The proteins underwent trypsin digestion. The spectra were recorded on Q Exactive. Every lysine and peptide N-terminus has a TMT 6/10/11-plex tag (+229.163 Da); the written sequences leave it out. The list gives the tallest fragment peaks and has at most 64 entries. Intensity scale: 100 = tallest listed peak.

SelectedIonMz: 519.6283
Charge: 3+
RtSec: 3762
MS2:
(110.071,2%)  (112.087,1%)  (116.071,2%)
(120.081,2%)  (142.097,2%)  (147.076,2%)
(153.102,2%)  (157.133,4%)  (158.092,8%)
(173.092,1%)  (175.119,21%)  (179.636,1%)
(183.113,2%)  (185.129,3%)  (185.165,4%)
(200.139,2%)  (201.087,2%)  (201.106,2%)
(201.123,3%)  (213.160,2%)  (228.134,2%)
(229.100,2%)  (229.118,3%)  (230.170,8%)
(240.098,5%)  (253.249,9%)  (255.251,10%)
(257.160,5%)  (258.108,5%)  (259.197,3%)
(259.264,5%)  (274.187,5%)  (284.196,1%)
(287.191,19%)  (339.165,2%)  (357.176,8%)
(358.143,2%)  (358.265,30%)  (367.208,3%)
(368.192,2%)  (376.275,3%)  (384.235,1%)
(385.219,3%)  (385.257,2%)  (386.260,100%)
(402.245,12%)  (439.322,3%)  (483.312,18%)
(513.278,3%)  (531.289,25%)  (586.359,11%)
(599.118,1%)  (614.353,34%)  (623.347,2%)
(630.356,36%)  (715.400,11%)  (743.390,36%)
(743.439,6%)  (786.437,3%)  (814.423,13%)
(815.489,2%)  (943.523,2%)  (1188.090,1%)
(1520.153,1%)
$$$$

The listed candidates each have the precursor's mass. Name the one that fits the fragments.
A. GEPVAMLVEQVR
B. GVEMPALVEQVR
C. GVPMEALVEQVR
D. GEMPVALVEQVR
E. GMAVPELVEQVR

(C)

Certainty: almost certain
Assignments: 386.260 (b2), 743.390 (b5), 630.356 (y5), 614.353 (b4), 358.265 (a2), 531.289 (y4), 175.119 (y1), 287.191 (b1), 483.312 (b3), 402.245 (y3), 715.400 (a5), 586.359 (a4), 230.170 (whole tag), 158.092 (y1-NH3), 357.176 (internal VEQ), 743.439 (y6), 258.108 (internal EQ), 257.160 (y2-NH3), 240.098 (internal EQ-H2O), 274.187 (y2), 157.133 (internal AL-CO), 185.165 (internal LV-CO), 385.219 (y3-NH3), 259.197 (a1), 229.118 (internal VE), 513.278 (y4-H2O), 185.129 (internal AL), 201.123 (internal VE-CO), 358.143 (internal PME), 229.100 (internal PM), 213.160 (internal LV), 943.523 (y8), 228.134 (internal QV), 201.087 (internal EA), 339.165 (internal VEQ-H2O), 200.139 (internal QV-CO), 201.106 (internal PM-CO), 173.092 (internal EA-CO), 384.235 (y3-H2O), 112.087 (immonium R-NH3), 284.196 (internal ALV)